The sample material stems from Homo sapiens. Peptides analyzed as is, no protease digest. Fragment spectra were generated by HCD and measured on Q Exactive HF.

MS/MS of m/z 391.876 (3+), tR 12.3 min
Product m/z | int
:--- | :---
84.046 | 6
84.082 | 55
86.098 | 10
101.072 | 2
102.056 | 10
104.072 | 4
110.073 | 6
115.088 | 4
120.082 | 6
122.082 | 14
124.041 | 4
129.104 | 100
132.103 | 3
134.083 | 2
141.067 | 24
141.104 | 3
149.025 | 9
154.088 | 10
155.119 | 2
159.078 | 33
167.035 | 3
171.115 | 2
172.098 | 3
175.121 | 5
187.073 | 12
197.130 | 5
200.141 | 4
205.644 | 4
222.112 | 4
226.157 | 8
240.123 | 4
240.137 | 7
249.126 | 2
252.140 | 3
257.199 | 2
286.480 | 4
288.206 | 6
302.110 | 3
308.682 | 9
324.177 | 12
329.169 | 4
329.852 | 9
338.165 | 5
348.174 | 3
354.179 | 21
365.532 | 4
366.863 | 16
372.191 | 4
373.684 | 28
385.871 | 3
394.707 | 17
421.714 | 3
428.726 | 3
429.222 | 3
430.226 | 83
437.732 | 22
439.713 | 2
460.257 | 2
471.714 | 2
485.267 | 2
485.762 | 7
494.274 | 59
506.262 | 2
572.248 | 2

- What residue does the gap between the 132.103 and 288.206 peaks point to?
  Taking the difference yields 156.103, in agreement with arginine (R), residue mass 156.101.

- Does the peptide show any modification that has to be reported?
  No reportable modification.

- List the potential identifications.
  GEKAGDRGDRL
Assignment confidence: firm, 99%
Runners-up: none

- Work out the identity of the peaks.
  imm(E-H2O) 84.046, imm(K-NH3) 84.082, imm(L/I) 86.098, imm(E) 102.056, y1 132.103, a2 159.078, b2 187.073, y2 288.206, y5 2+ 308.682, y9 3+ 329.852, internal-KAGD 372.191, precursor-H2O 3+ 385.871, y7 2+ 394.707, y8-NH3 2+ 421.714, y8 2+ 430.226, y4 460.257, y9-H2O 2+ 485.267, y9-NH3 2+ 485.762, y9 2+ 494.274